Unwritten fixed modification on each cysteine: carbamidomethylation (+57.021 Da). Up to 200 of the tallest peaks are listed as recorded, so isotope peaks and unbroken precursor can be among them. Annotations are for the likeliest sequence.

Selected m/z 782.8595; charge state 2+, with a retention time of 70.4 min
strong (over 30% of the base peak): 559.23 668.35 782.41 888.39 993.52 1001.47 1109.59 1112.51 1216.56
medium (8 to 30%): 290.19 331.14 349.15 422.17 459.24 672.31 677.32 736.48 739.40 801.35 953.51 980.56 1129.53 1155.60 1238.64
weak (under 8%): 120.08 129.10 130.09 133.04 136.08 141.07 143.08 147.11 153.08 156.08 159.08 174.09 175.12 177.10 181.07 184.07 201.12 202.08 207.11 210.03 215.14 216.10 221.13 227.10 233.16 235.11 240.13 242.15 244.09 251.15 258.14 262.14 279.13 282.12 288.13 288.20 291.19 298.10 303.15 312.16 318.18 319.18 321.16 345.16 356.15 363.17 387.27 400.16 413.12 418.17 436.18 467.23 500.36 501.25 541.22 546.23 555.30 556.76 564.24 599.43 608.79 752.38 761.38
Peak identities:
* 147.11 = y1
* 262.14 = y2
* 422.17 = y3
* 559.23 = y4
* 672.31 = y5
* 801.35 = y6
* 888.39 = y7
* 1001.47 = y8
* 1129.53 = y9
* 1216.56 = y10
* 608.79 = y10(2+)
* 202.08 = b2
* 349.15 = b3
* 436.18 = b4
* 564.24 = b5
* 677.32 = b6
* 129.10 = y1-H2O
* 130.09 = y1-NH3
* 541.22 = y4-H2O
* 1112.51 = y9-NH3
* 556.76 = y9-NH3(2+)
* 184.07 = b2-H2O
* 331.14 = b3-H2O
* 418.17 = b4-H2O
* 546.23 = b5-H2O
* 174.09 = a2
* 321.16 = a3
* 201.12 = int LS
* 207.11 = int FS-CO
* 216.10 = int SQ
* 235.11 = int FS
* 242.15 = int QL
* 251.15 = int LH
* 298.10 = int HC
* 345.16 = int FSQ-H2O
* 363.17 = int FSQ
* 413.12 = int HCD
* 467.23 = int SELH
* 120.08 = imm F
* 133.04 = imm C(cam)
Peptide: (carb)-GTFSQLSELHCDK (prob. 0.85)
Modified residues: carbamylation on the N-terminus | Calculated mass: 1563.6988 Da | Intensity explained: 59% | Organism: Homo sapiens | Measured neutral mass: 1563.704 Da

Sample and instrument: The sample was taken from Homo sapiens. The study asks whether the tumor extracellular matrix directly educates tumor-associated macrophage phenotypes in ovarian cancer omental metastasis. Patient metastatic tissues were decellularized, and their ECM composition was profiled by ECM-focused proteomics; these profiles were grouped into ECM composition groups and related to disease score and immune cell counts. Monocytes were then cultured on the decellularized tissues. Sample details: clinical group: ovarian cancer metastasis; extract: ECM enrichment, urea solubilization, trypsin digest. The peptides come from proteins digested with trypsin. MS used: Q Exactive.